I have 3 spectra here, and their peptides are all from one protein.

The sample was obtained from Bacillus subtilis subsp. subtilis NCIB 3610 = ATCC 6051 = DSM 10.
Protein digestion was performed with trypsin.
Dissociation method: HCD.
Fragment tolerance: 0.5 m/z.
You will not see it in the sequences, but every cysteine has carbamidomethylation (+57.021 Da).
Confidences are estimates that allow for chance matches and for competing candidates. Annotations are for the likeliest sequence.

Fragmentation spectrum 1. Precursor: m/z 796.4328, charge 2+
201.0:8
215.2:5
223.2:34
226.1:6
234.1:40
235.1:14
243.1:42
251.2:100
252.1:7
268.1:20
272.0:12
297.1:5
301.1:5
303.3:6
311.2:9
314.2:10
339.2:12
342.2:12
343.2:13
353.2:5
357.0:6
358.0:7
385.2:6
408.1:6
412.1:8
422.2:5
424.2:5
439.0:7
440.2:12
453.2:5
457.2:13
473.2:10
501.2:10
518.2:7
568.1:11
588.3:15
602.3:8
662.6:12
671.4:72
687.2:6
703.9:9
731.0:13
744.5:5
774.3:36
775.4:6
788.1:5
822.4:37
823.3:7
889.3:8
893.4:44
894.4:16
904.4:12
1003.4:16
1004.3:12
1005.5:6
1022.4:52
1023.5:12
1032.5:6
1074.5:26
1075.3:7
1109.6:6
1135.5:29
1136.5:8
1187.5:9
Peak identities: 223.2 is a2, 251.2 is b2, 501.2 is y5, 518.2 is b5, 588.3 is y6, 671.4 is y14²⁺, 687.2 is y7, 731.0 is y15-H2O²⁺, 774.3 is y8, 775.4 is y8 13C, 889.3 is y9, 1003.4 is y10, 1074.5 is y11, 1075.3 is y11 13C, 1187.5 is y12 or b13-H2O
Possible sequences:
  LHPGLANDSVSGGVIR | 99%

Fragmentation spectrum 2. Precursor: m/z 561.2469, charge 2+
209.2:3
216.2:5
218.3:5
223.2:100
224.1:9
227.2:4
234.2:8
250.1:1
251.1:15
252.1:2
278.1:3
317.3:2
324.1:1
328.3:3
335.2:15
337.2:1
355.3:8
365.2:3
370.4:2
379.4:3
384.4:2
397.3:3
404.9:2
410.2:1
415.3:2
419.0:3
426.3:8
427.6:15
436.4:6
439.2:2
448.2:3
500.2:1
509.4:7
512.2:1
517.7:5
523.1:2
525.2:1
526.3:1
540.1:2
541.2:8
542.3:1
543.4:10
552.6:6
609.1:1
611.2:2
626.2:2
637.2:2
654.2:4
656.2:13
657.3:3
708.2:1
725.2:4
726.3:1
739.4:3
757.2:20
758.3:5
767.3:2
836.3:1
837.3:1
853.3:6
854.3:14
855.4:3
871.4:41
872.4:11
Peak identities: 218.3 is y2, 223.2 is a2, 251.1 is b2, 355.3 is y3, 365.2 is b3, 426.3 is y4, 448.2 is b4-H2O, 541.2 is y5, 542.3 is y5 13C, 656.2 is y6, 657.3 is y6 13C, 757.2 is y7, 758.3 is y7 13C, 854.3 is y8-NH3, 855.4 is y8-NH3 13C, 871.4 is y8, 872.4 is y8 13C
Possible sequences:
  SYNTDDAHAK | 99%

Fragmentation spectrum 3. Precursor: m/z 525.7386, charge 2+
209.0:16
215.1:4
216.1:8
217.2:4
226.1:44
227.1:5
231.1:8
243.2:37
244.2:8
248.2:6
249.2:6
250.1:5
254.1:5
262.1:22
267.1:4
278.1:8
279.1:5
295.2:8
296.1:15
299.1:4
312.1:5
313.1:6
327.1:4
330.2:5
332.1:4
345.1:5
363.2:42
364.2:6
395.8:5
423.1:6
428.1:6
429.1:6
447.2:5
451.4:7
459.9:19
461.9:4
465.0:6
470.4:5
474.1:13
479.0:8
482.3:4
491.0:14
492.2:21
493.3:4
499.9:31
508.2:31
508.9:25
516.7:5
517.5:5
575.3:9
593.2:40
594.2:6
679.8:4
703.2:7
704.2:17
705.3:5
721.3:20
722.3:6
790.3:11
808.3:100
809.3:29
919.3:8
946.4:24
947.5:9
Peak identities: 215.1 is a2, 226.1 is b2-NH3, 243.2 is b2, 262.1 is y2, 312.1 is b3-H2O, 313.1 is b3-NH3, 330.2 is b3, 345.1 is y3-H2O, 363.2 is y3, 364.2 is y3 13C, 459.9 is y8-H2O²⁺, 474.1 is y4-H2O, 492.2 is y4, 493.3 is y4 13C, 575.3 is y5-H2O, 593.2 is y5, 594.2 is y5 13C, 704.2 is y6-NH3, 705.3 is y6-NH3 13C, 721.3 is y6, 722.3 is y6 13C, 790.3 is y7-H2O, 808.3 is y7, 809.3 is y7 13C, 919.3 is y8-NH3
Possible sequences:
  NQSQTETDK | 99%

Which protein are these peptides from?
Oligopeptide-binding protein OppA (oppA, P24141).

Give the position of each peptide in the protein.
LHPGLANDSVSGGVIR (53-68), SYNTDDAHAK (394-403), NQSQTETDK (482-490).

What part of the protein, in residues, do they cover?
Coverage = 35/545 residues = 6%.